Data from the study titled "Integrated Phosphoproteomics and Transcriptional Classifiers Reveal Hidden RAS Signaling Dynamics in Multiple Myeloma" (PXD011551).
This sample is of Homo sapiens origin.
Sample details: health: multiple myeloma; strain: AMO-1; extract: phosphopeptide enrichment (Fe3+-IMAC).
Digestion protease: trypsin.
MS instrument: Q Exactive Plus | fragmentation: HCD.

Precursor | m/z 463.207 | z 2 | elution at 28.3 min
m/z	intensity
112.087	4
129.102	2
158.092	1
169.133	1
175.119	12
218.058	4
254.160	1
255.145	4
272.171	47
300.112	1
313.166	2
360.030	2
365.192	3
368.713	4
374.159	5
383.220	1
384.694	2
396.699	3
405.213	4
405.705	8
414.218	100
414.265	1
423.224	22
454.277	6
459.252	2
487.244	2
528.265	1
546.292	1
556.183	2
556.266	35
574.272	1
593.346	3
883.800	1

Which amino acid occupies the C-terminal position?
R = arginine.

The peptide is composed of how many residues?
Peptide length = 7 residues.

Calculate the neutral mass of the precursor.
(m/z − 1.00728) × 2 = 924.399 Da.

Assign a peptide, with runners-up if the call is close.
GC[Carbamidomethyl]RLS[Phospho]PR (confident, 99%)

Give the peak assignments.
112.09 [immonium R-NH3], 158.09 [y1-NH3+], 175.12 [y1+], 218.06 [b2+], 254.16 [y2-H2O+], 255.15 [y2-NH3+], 272.17 [y2+], 374.16 [b3+], 414.22 [p-H3PO4++], 454.28 [y4-H3PO4+], 459.25 [a4+], 487.24 [b4+], 556.27 [b5-H3PO4+]